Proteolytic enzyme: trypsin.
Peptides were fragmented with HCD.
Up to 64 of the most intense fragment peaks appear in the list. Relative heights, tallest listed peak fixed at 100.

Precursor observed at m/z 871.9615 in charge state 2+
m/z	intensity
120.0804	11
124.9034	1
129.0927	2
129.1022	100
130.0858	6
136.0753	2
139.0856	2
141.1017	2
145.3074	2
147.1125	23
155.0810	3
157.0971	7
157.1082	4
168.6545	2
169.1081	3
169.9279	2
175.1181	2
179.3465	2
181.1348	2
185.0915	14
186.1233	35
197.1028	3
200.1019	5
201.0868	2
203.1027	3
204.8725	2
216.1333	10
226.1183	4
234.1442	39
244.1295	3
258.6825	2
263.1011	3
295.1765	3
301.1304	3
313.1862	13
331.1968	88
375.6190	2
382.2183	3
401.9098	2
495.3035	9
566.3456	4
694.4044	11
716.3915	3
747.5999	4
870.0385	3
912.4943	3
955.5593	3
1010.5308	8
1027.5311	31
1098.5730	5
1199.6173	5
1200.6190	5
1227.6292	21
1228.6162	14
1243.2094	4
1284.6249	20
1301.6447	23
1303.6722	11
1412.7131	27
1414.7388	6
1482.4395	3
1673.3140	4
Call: RGPAIAQAFDAEGKPSK
Estimated probability: 99%
Mods: none | Calculated mass: 1741.9111 Da | Error: -1.5 ppm | Bonds covered: 12 of 16 | Order not shown by the fragments: R1-A4, A8-F9
Marked peaks: 120.0804 = immonium F, 129.1022 = y1-H2O, 130.0858 = y1-NH3, 147.1125 = y1, 155.0810 = int(GP), 157.0971 = int(PS-CO), 185.0915 = int(PS), 186.1233 = int(GK), 197.1028 = b2-NH3, 200.1019 = int(AQ), 201.0868 = int(AE), 216.1333 = y2-H2O, 226.1183 = int(GPA), 234.1442 = y2, 263.1011 = int(FD), 313.1862 = y3-H2O, 331.1968 = y3, 382.2183 = b4, 495.3035 = b5, 566.3456 = b6, 694.4044 = b7, 716.3915 = y7, 912.4943 = b9, 1027.5311 = b10, 1098.5730 = b11, 1199.6173 = a12, 1200.6190 = a12 iso1, 1227.6292 = b12, 1284.6249 = b13, 1412.7131 = b14, 1414.7388 = y14-H2O